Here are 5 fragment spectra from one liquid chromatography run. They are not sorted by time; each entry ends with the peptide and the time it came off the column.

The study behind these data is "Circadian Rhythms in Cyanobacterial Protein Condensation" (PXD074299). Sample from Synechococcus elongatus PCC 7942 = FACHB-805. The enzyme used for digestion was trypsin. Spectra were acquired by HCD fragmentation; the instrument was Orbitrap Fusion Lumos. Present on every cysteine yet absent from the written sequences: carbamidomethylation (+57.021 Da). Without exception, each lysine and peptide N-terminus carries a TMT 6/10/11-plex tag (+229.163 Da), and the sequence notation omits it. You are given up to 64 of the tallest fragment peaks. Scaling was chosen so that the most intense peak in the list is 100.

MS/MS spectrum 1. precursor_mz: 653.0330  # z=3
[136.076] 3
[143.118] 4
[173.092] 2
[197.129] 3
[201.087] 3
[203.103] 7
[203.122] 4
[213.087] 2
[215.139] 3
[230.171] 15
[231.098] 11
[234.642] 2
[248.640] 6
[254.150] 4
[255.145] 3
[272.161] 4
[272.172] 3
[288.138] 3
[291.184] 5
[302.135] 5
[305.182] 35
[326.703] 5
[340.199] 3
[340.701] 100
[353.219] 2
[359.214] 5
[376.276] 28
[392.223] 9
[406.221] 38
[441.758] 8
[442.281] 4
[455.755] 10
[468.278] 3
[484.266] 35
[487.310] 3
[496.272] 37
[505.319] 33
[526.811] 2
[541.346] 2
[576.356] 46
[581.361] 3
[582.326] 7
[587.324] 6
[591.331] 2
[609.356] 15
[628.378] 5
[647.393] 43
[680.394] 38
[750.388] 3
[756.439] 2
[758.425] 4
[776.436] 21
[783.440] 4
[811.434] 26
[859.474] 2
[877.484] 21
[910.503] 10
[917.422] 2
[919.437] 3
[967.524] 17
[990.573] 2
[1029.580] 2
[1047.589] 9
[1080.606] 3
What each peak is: 173.092 EA-CO internal; 197.129 LT-H2O internal; 201.087 EA internal; 203.103 TE-CO internal; 213.087 TE-H2O internal; 215.139 LT internal; 230.171 whole tag; 231.098 TE internal; 248.640 b2 2+; 254.150 GLT-H2O internal; 272.161 GLT internal; 288.138 MVG internal; 302.135 TEA internal; 305.182 b3 2+; 340.701 b4 2+; 359.214 b1; 376.276 y1; 406.221 b5 2+; 455.755 b6 2+; 468.278 a2; 484.266 b7 2+; 487.310 y2-H2O; 496.272 b2; 505.319 y2; 576.356 y3; 581.361 a3; 582.326 b9-H2O 2+; 591.331 b9 2+; 609.356 b3; 647.393 y4; 680.394 b4; 758.425 y5-H2O; 776.436 y5; 783.440 a5; 811.434 b5; 859.474 y6-H2O; 877.484 y6; 910.503 b6; 967.524 b7; 990.573 y7; 1029.580 y8-H2O; 1047.589 y8; 1080.606 b8
Best match: EHLAMVGLTEAAEK
Confidence: 99%
Could also be: nothing close
Elution time: 70.9 minutes

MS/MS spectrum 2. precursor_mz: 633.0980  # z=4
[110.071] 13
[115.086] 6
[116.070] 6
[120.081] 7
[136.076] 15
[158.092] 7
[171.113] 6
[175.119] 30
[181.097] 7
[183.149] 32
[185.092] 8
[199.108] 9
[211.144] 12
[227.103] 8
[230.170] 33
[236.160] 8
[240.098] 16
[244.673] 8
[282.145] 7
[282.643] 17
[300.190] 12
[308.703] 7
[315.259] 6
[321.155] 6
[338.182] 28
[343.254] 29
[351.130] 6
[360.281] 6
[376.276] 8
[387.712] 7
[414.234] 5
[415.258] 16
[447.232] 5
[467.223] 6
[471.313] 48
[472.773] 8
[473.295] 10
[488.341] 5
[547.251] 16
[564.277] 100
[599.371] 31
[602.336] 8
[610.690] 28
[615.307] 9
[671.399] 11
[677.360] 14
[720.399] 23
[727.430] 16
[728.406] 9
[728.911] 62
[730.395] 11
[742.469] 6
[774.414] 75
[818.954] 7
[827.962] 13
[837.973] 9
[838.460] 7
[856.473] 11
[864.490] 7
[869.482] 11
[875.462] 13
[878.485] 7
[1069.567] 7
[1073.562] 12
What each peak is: 136.076 Y immonium; 158.092 y1-NH3; 171.113 PT-CO internal; 175.119 y1; 181.097 PT-H2O internal; 183.149 PL-CO internal; 199.108 PT internal; 211.144 PL internal; 227.103 PE internal; 230.170 whole tag; 282.643 y4 2+; 315.259 a1; 321.155 y2-NH3; 338.182 y2; 343.254 b1; 387.712 y6 2+; 467.223 y3; 471.313 b2; 473.295 KD internal; 547.251 y4-NH3; 564.277 y4; 599.371 b3; 602.336 EKD internal; 671.399 b7 2+; 677.360 y5; 720.399 b8-NH3 2+; 727.430 b4; 728.911 b8 2+; 730.395 QEKD internal; 774.414 y6; 818.954 b10-H2O 2+; 827.962 b10 2+; 838.460 b5-NH3; 869.482 b11-H2O 2+; 875.462 y7; 878.485 b11 2+; 1073.562 y9
Best match: LQQQQEKDPTTPLPEYR
Confidence: 99%
Could also be: nothing close
Elution time: 64.2 minutes

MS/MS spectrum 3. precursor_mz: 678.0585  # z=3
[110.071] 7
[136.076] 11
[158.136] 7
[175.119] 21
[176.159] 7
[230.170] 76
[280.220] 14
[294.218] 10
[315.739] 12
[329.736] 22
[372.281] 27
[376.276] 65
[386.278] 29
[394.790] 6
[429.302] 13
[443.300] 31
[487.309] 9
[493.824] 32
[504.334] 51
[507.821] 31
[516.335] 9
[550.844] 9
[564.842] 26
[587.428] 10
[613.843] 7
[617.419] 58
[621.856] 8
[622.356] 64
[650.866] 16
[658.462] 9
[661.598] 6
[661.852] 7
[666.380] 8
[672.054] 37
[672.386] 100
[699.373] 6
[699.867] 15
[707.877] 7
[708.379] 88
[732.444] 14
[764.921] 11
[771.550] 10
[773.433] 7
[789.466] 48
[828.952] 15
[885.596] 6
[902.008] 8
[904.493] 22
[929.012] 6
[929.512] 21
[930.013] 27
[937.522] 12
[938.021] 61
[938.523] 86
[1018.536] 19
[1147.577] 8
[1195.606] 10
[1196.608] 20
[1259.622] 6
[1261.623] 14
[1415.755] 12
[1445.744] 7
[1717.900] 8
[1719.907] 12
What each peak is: 230.170 whole tag; 294.218 b1 2+; 329.736 b2 2+; 376.276 y1; 386.278 b3 2+; 443.300 b4 2+; 487.309 y2-NH3; 504.334 y2; 507.821 b5 2+; 564.842 b6 2+; 587.428 b1; 613.843 b7-NH3 2+; 617.419 y3; 622.356 b7 2+; 650.866 b8 2+; 658.462 b2; 672.054 prec-H2O 3+; 672.386 prec-NH3 3+; 699.373 b9-H2O 2+; 699.867 b9-NH3 2+; 708.379 b9 2+; 732.444 y4; 764.921 b10 2+; 771.550 b3; 789.466 y5; 828.952 b11 2+; 885.596 b4; 904.493 y6; 1018.536 y7; 1147.577 y8; 1261.623 y9; 1415.755 b9; 1445.744 y11
Best match: KALNENDGDLQK
Confidence: 99%
Could also be: nothing close
Elution time: 60.5 minutes

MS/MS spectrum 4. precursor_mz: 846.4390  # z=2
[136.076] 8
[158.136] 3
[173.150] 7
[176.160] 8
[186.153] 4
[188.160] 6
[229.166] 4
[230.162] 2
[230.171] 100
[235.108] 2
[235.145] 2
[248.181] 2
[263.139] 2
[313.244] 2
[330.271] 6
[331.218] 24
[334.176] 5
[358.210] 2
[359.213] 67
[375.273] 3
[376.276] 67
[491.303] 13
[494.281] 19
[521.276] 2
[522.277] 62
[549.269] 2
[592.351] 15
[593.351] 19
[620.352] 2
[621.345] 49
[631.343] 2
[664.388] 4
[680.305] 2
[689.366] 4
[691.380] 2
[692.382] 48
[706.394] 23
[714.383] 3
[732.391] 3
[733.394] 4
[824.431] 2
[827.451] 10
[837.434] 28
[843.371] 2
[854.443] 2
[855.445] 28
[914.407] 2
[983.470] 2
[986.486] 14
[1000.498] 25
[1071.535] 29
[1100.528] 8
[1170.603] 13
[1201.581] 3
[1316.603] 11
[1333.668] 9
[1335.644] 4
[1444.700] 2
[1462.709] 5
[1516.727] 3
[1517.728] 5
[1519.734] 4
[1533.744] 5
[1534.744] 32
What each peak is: 136.076 Y immonium; 230.171 whole tag; 235.108 AY internal; 235.145 YV-CO internal; 263.139 YV internal; 331.218 a1; 334.176 YVA internal; 359.213 b1; 376.276 y1; 491.303 y2; 494.281 a2; 522.277 b2; 592.351 y3; 593.351 a3; 621.345 b3; 664.388 a4; 689.366 y4-NH3; 692.382 b4; 706.394 y4; 827.451 a5; 837.434 y5; 855.445 b5; 983.470 y6-NH3; 986.486 b6; 1000.498 y6; 1071.535 y7; 1100.528 b7; 1170.603 y8; 1201.581 b8; 1316.603 b9; 1333.668 y9
Best match: EYVAYMNTDK
Confidence: 99%
Could also be: nothing close
Elution time: 68.2 minutes

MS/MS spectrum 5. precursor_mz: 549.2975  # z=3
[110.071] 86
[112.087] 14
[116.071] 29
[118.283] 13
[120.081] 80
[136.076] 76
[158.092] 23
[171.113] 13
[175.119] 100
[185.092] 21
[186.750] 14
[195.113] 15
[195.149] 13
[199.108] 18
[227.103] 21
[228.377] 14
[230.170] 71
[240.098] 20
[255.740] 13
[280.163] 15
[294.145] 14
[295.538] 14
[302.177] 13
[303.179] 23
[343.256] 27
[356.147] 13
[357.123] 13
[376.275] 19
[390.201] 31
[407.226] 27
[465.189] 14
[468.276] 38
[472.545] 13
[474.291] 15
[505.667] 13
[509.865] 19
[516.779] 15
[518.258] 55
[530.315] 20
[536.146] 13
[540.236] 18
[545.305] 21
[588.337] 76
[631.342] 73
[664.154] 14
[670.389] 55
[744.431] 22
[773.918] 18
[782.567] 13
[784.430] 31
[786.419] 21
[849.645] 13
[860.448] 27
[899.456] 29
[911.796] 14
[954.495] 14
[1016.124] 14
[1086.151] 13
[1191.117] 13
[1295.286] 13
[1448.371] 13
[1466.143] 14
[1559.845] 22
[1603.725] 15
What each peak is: 112.087 R-NH3 immonium; 158.092 y1-NH3; 175.119 y1; 230.170 whole tag; 303.179 y2; 343.256 b1; 474.291 b2; 545.305 y4; 588.337 b3; 860.448 y7
Best match: LMNPTTDVLEQR
Confidence: 99%
Could also be: nothing close
Elution time: 72.4 minutes